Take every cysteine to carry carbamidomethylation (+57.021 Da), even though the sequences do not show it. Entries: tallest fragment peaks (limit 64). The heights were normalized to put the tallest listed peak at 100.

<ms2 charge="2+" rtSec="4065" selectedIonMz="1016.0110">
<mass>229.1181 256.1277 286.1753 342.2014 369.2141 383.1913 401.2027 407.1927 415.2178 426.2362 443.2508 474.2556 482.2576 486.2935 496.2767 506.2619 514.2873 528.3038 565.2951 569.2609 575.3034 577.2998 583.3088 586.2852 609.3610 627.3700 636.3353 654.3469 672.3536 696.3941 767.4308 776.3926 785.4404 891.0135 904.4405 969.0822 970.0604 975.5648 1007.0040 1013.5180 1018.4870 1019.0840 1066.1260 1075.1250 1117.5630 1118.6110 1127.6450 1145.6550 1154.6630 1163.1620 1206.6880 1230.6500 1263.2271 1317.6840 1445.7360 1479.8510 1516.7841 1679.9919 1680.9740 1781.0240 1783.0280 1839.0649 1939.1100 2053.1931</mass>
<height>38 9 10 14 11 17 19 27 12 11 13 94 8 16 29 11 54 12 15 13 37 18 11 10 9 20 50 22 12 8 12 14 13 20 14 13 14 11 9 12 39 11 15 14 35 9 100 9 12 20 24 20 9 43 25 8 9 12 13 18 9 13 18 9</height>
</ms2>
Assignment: ALTDNAQSLVNGAAQAVYN[Ammonia-loss]K (confidence 0.75)
Ion assignments: y3 = 407.19, y4 = 506.26, y5 = 577.30, y7 = 776.39, y9 = 904.44, y10 = 1018.49, y11 = 1117.56, y12 = 1230.65, y13 = 1317.68, y14 = 1445.74, y15 = 1516.78, b3 = 286.18, b4 = 401.20, b6 = 586.29, b10 = 1013.52, b4-H2O = 383.19, b6-NH3 = 569.26, p-H2O²⁺ = 1007.00

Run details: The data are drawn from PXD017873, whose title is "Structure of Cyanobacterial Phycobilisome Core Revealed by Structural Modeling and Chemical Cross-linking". Sample origin: Synechocystis sp. PCC 6803 substr. GT-S. Phycobilisome core was cross-linked with BS3-H12/D12 (10-, 50- or 100-fold excess), quenched with Tris, desalted and acetone precipitated. It was reduced with TCEP, alkylated with iodoacetamide and digested with Lys-C and trypsin, then analysed by LC-MS/MS on a Q Exactive HF. Experimental condition: treatment: BS3 chemical cross-linking. The protease used was trypsin. Mass spectrometer: Q Exactive HF.